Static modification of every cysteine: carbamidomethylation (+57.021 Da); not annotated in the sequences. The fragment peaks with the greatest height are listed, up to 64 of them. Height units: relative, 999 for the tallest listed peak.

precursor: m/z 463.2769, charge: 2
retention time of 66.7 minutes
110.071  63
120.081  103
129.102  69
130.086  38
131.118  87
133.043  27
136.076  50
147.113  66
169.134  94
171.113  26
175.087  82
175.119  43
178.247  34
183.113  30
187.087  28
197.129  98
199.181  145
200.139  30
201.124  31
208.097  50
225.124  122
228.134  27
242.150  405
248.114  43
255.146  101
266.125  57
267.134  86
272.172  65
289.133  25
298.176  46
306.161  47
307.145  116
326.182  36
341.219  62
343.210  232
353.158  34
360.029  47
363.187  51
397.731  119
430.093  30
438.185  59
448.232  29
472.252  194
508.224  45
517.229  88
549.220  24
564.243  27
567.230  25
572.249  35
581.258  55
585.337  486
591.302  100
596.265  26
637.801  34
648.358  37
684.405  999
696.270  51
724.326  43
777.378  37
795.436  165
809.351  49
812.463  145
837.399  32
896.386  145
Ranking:
1) IQVLEAPR (prob. 0.99)
PTMs: none; Molecular formula: C41H72N12O12; Calculated monoisotopic mass: 924.5393 Da; Mass error: -0.0 ppm; Matched intensity: 55%; From protein: Kettin homolog (ketn-1, V6CLP5); Precursor neutral mass: 924.539 Da; Residues whose order the peaks leave open: none
Annotated peaks: y(1) 175.119, y(2) 272.172, y(3) 343.210, y(4) 472.252, y(5) 585.337, y(6) 684.405, y(7) 812.463, b(2) 242.150, b(3) 341.219, y(2)-NH3 255.146, y(3)-NH3 326.182, y(7)-NH3 795.436, y(7)-H2O^2 397.731, b(2)-NH3 225.124, int QV-CO 200.139, int QV 228.134

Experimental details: This one is from Caenorhabditis elegans. The protease here was trypsin. Fragmentation: HCD; instrument: Orbitrap Fusion Lumos.